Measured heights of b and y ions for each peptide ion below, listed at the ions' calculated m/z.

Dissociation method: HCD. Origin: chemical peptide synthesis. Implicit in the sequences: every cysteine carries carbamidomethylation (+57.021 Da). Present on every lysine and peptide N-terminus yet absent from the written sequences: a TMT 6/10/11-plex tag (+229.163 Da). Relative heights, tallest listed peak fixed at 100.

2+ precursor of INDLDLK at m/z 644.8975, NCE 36
(343.2543 35) b1
(376.2757 32) y1
(457.2972 13) b2
(489.3598 100) y2
(572.3242 90) b3
(604.3867 18) y3
(685.4082 14) b4
(717.4708 53) y4
(800.4351 93) b5
(832.4977 14) y5
(913.5192 18) b6
(946.5406 41) y6

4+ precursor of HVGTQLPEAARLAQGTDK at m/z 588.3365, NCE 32
(262.1631 2) b3^2+
(312.6870 2) b4^2+
(367.2291 4) b1
(376.2757 8) y1
(376.7163 29) b5^2+
(433.2583 7) b6^2+
(466.2975 3) b2
(491.3027 3) y2
(495.9456 15) y12^3+
(523.3190 2) b3
(546.3060 1) b8^2+
(559.3300 1) y8^2+
(592.3503 1) y3
(594.8485 3) y9^2+
(624.3667 6) b4
(630.3671 13) y10^2+
(649.3718 3) y4
(694.8884 11) y11^2+
(695.3936 8) b11^2+
(743.4148 100) y12^2+
(752.4252 14) b5
(799.9568 7) y13^2+
(848.4675 1) y6
(865.5093 8) b6
(961.5516 1) y7

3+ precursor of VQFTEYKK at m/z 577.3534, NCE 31
(329.2386 51) b1
(367.2704 4) y2^2+
(376.2757 26) y1
(448.8021 57) y3^2+
(457.2972 22) b2
(513.3234 17) y4^2+
(563.8472 17) y5^2+
(604.3656 10) b3
(637.3815 34) y6^2+
(677.8922 21) b7^2+
(701.4108 100) y7^2+
(705.4133 7) b4
(834.4559 26) b5
(896.5970 4) y3
(997.5192 8) b6
(1025.6395 3) y4
(1126.6873 5) y5
(1273.7556 3) y6

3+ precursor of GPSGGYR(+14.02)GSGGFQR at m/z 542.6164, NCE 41
(175.1190 100) y1
(225.6266 1) y3^2+
(287.1917 39) b1
(303.1775 8) y2
(384.2444 2) b2
(439.7332 5) y8^2+
(450.2459 5) y3
(459.7534 12) b7^2+
(471.2765 16) b3
(488.2641 2) b8^2+
(507.2674 15) y4
(528.2979 25) b4
(531.7802 1) b9^2+
(549.7756 4) y10^2+
(560.2908 7) b10^2+
(564.2889 35) y5
(585.3194 84) b5
(588.8016 50) b11^2+
(621.8024 7) y12^2+
(651.3209 19) y6
(662.3358 22) b12^2+
(670.3287 20) y13^2+
(708.3423 72) y7
(726.3651 15) b13^2+
(748.3827 18) b6
(1155.5654 2) y11
(1451.7229 1) b13

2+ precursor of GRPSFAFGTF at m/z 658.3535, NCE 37
(166.0863 100) y1
(267.1339 55) y2
(287.1917 8) b1
(324.1554 7) y3
(387.7266 18) b5^2+
(423.2452 55) b6^2+
(443.2928 27) b2
(496.7794 53) b7^2+
(525.2901 93) b8^2+
(575.8140 42) b9^2+
(627.3776 9) b4
(774.4460 28) b5
(845.4831 57) b6
(873.4141 5) y8
(992.5515 24) b7
(1049.5730 39) b8
(1150.6206 9) b9

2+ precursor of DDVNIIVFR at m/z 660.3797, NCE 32
(175.1190 59) y1
(322.1874 6) y2
(345.1971 24) b1
(421.2558 9) y3
(460.2241 58) b2
(534.3398 7) y4
(559.2925 11) b3
(647.4239 7) y5
(673.3354 69) b4
(761.4669 18) y6
(786.4195 100) b5
(860.5353 71) y7
(899.5035 76) b6
(975.5622 40) y8
(998.5720 53) b7
(1145.6404 22) b8

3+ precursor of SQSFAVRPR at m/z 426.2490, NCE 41
(175.1190 100) y1
(264.1743 3) y4^2+
(272.1717 57) y2
(299.6928 8) y5^2+
(317.2022 41) b1
(373.2270 7) y6^2+
(416.7430 11) y7^2+
(428.2728 5) y3
(445.2608 76) b2
(480.7723 7) y8^2+
(503.2876 5) b7^2+
(527.3412 4) y4
(532.2928 76) b3
(598.3784 12) y5
(679.3613 20) b4
(745.4468 4) y6
(750.3984 18) b5
(832.4788 12) y7

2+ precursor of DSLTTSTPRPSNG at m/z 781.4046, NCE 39
(190.0822 12) y2
(277.1143 14) y3
(345.1971 100) b1
(374.1670 90) y4
(432.2292 68) b2
(530.2681 7) y5
(545.3132 40) b3
(594.8247 38) b9^2+
(627.3209 46) y6
(646.3609 40) b4
(728.3686 14) y7
(743.8886 7) b12^2+
(747.4086 21) b5
(815.4006 23) y8
(834.4406 31) b6
(916.4483 21) y9
(935.4883 28) b7
(1017.4960 32) y10
(1130.5801 17) y11
(1217.6121 52) y12

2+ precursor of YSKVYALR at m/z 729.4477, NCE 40
(175.1190 100) y1
(288.2030 9) y2
(359.2401 10) y3
(393.2336 26) b1
(468.7996 21) b4^2+
(480.2656 14) b2
(522.3035 14) y4
(533.3345 5) y7^2+
(550.3312 58) b5^2+
(585.8498 49) b6^2+
(621.3719 12) y5
(642.3918 22) b7^2+
(837.5234 19) b3
(936.5919 18) b4
(978.6298 8) y6
(1065.6617 25) y7
(1099.6552 31) b5
(1170.6923 22) b6